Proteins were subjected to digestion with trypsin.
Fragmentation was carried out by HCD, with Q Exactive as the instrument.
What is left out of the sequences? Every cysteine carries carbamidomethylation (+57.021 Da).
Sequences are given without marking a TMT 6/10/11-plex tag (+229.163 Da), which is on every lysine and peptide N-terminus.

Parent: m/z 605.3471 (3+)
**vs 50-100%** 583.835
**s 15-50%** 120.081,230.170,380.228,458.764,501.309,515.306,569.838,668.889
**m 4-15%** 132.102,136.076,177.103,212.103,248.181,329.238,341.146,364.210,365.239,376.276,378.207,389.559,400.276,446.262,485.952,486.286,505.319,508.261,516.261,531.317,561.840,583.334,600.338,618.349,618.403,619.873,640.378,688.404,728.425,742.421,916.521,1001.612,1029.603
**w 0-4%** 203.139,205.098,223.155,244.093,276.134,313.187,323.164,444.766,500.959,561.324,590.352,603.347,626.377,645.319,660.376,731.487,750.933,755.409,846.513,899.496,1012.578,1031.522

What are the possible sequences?
FSRPAQLHIGFQAL
Est. probability: 0.99

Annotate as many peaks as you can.
y1 = 132.102, y2 = 203.139, b6 = 916.521, b6^2 = 458.764, b7 = 1029.603, b7^2 = 515.306, b8^2 = 583.835, b9^2 = 640.378, b10^2 = 668.889, b11^2 = 742.421, y3-H2O = 313.187, b2-H2O = 446.262, b3-NH3 = 603.347, b6-NH3 = 899.496, b7-NH3 = 1012.578, b10-NH3^2 = 660.376, a7 = 1001.612, int GF-CO = 177.103, int GF = 205.098, int FQ = 276.134, immonium F = 120.081, tag ion = 230.170

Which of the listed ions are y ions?
y1 and y2.

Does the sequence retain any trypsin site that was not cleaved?
No.

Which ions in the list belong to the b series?
b6, b7, b8, b9, b10 and b11.